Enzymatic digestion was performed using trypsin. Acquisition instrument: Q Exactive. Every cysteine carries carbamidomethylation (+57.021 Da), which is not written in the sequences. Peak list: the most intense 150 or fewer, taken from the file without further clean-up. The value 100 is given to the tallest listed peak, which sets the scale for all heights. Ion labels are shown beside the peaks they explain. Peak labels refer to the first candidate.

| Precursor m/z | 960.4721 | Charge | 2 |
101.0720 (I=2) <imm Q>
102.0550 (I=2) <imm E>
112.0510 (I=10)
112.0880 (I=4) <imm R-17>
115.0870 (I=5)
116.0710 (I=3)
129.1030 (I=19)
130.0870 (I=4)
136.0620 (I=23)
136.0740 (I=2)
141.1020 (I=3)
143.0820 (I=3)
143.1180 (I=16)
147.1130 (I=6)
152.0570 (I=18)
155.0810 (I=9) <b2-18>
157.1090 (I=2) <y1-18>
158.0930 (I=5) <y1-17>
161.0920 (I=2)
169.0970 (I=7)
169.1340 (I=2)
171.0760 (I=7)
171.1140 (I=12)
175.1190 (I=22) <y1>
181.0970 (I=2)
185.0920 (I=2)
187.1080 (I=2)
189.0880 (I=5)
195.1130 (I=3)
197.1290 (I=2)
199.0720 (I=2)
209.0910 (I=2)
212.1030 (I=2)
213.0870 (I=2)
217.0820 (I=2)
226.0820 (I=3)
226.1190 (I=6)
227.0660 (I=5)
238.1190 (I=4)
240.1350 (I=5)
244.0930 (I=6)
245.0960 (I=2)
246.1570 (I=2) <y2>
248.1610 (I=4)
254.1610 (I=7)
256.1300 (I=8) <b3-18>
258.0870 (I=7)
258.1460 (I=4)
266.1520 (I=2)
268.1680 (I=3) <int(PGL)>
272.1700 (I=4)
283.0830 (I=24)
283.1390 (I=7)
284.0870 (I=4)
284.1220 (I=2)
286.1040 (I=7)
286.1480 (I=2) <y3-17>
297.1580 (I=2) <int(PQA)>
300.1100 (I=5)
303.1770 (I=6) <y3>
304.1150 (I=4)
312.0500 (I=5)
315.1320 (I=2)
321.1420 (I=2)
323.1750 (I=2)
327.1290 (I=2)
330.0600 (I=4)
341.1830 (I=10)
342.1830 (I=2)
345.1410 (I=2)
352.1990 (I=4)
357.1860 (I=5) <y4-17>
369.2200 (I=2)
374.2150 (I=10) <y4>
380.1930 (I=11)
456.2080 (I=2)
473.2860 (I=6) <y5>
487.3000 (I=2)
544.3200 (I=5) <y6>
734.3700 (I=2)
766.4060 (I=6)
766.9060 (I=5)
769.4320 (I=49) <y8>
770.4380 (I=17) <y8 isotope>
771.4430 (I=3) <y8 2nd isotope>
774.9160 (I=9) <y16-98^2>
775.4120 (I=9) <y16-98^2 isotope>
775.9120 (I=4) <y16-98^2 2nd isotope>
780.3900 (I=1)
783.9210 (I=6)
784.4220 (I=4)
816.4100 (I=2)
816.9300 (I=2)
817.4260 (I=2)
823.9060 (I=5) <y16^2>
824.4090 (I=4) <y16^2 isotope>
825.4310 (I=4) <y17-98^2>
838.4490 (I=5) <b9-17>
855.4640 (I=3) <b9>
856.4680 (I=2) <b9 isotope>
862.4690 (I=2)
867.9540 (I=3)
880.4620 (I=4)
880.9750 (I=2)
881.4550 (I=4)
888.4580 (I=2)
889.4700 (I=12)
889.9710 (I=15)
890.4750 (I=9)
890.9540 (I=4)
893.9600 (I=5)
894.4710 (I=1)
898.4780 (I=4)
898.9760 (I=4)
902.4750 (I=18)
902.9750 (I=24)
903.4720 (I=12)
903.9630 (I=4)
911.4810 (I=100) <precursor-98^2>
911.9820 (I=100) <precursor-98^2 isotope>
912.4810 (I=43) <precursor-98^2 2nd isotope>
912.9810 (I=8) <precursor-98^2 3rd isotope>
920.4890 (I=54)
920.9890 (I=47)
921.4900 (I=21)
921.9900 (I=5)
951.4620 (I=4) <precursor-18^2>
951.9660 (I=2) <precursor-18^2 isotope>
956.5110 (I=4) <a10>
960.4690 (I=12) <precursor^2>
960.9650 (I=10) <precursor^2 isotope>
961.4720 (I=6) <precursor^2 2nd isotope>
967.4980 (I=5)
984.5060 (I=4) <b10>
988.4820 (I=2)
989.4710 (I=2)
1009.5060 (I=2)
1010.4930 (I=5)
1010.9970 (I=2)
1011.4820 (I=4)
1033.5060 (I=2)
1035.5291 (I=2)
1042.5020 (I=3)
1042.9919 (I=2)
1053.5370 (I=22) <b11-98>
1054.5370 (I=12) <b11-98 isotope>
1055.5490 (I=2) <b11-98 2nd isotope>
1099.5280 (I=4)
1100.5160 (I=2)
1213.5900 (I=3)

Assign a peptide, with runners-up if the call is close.
ATTPGLTGRES[Phospho]PQAVAGAR, probability 0.99

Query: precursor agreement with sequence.
Using the theoretical m/z of 960.4704, one obtains an error of +1.8 ppm.

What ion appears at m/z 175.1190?
m/z 175.1190 is y1: the last residue (R), charge 1+.

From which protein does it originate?
Karyogamy protein (NCU08600, Q7SDG2), residues 1160 to 1178.